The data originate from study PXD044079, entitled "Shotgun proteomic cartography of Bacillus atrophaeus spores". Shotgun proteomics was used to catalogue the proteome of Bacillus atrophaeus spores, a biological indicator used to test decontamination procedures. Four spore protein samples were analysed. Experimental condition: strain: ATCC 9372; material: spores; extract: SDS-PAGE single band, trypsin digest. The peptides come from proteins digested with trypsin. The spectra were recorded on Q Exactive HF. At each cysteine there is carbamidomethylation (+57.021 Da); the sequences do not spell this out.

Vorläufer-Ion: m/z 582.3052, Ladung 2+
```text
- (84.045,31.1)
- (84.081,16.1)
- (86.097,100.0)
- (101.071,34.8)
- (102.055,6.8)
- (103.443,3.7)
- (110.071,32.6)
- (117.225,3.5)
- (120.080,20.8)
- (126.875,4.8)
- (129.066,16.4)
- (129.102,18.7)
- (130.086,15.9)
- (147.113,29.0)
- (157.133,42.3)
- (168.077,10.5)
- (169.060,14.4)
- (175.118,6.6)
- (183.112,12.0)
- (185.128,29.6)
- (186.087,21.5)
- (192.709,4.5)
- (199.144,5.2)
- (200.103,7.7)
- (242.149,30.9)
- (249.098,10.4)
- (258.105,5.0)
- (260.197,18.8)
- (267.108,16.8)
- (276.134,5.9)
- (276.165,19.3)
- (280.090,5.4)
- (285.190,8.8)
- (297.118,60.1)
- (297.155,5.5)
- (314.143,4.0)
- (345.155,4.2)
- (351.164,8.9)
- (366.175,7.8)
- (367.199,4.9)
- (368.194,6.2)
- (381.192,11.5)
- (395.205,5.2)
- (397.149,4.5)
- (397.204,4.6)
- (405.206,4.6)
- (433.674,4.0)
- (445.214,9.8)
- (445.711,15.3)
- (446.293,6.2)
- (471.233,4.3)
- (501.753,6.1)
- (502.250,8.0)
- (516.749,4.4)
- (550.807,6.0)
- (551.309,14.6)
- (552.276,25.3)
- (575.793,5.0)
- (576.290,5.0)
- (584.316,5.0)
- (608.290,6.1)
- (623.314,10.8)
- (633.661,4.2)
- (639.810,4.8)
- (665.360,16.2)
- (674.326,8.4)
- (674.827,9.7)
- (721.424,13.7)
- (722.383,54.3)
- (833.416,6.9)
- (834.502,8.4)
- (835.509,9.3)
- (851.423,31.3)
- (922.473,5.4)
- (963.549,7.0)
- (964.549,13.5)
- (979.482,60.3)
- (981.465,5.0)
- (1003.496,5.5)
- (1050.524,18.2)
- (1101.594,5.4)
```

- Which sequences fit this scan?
  LAGAEGLFETR (secure)

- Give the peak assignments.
  y1	175.118
y2	276.165
y3	405.206
y4	552.276
y5	665.360
y6	722.383
y7	851.423
y9	979.482
y10	1050.524
b2	185.128
b3	242.149
y7-H2O	833.416
a2	157.133
internal-AG-CO	101.071
internal-AG	129.066
internal-AGA	200.103
immonium E-H2O	84.045
immonium L/I	86.097
immonium E	102.055
immonium F	120.080
Probable co-eluting peptide: QGQVVEHEIFQSVIK (3+, m/z 580.98): y1 147.113, b2 186.087, y2 260.197, b3 314.143, y4 446.293, y6 721.424, y7 834.502, y8 963.549